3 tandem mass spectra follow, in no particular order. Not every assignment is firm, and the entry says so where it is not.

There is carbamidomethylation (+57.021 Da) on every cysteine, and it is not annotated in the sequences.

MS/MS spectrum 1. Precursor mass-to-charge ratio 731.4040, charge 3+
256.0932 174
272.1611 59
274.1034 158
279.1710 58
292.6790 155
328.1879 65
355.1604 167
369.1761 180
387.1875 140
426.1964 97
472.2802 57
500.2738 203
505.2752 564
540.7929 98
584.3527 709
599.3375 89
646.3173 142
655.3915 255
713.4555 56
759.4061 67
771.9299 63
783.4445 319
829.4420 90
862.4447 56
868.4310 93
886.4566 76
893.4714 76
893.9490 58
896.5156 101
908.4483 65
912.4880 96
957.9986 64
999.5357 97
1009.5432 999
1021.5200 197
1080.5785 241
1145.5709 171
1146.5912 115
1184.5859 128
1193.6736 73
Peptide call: DASLLVETGLLAPEQAPAAIGR (secure)
Formula: C96H162N26O32
Theoretical neutral mass: 2191.1848 Da
Bond coverage: 12 of 21
Residues whose order the peaks leave open: D1-S3, E7-G9, P17-R22
Interpreted peaks: b3-18 (256.0932), internal ASL (272.1611), b3 (274.1034), y6(2+) (292.6790), internal PEQ (355.1604), b4-18 (369.1761), b4 (387.1875), internal APEQ (426.1964), a5 (472.2802), b5 (500.2738), y10(2+) (505.2752), y11(2+) (540.7929), y6 (584.3527), b6 (599.3375), y7 (655.3915), y8 (783.4445), b9-18 (868.4310), b9 (886.4566), y9 (912.4880), b10 (999.5357), y10 (1009.5432), y11 (1080.5785), y12 (1193.6736)

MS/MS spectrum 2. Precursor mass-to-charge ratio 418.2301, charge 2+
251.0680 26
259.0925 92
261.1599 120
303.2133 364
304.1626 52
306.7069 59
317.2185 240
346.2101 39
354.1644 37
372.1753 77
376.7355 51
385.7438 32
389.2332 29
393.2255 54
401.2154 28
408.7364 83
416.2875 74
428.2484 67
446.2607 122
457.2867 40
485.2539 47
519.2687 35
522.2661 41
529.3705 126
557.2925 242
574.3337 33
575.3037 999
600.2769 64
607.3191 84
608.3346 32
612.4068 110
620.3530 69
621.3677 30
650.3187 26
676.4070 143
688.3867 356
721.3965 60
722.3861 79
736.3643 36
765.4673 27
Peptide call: FIEELGK (favoured); or FLEELGK (outside chance)
The sequence fits with Ile and with Leu.
Interpreted peaks (first sequence): internal EE (259.0925), b2 (261.1599), y3 (317.2185), internal IEE-18 (354.1644), internal IEE (372.1753), y4-18 (428.2484), y4 (446.2607), y5-18 (557.2925), y5 (575.3037), y6 (688.3867)

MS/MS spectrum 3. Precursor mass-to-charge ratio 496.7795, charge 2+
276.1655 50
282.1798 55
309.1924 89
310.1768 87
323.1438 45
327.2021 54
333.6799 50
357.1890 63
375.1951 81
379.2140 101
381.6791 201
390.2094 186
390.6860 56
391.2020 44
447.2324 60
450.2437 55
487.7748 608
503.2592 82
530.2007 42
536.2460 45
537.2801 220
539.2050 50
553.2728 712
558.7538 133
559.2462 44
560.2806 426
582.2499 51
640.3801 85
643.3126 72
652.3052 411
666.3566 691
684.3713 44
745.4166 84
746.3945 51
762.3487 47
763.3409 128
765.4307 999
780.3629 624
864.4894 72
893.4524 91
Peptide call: QVVLYNTR (secure)
Formula: C44H73N13O13
Theoretical neutral mass: 991.5451 Da
Bond coverage: 6 of 7
Residues whose order the peaks leave open: T7-R8
Interpreted peaks: y2 (276.1655), b3-18 (309.1924), b3-17 (310.1768), b3 (327.2021), y5(2+) (333.6799), y3 (390.2094), prec-18(2+) (487.7748), y4-17 (536.2460), y4 (553.2728), y5 (666.3566), y6 (765.4307), y7 (864.4894)
Likely also present: VLQDSAFGR/2 at m/z 496.76, with y4 (450.2437), y5 (537.2801), y6 (652.3052), y7 (780.3629), y8 (893.4524)

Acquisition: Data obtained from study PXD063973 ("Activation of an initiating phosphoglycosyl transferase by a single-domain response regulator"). Species sampled: Myxococcus xanthus DK 1622. The study asks how the phosphorylated single-domain response regulator EpsW activates exopolysaccharide biosynthesis in Myxococcus xanthus. It compares whole-cell proteomes of an epsW deletion mutant and wild type, and uses MiniTurbo proximity labelling (mTurbo-EpsW versus an sfGFP-mTurbo control) in wild type, difE and difD difG mutant backgrounds to find EpsW interaction partners. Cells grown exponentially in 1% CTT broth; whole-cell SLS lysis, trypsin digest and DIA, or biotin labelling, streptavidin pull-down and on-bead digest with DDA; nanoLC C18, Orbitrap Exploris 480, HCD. The protease used was trypsin. The measurements used Orbitrap Exploris 480 as the mass spectrometer and HCD for fragmentation.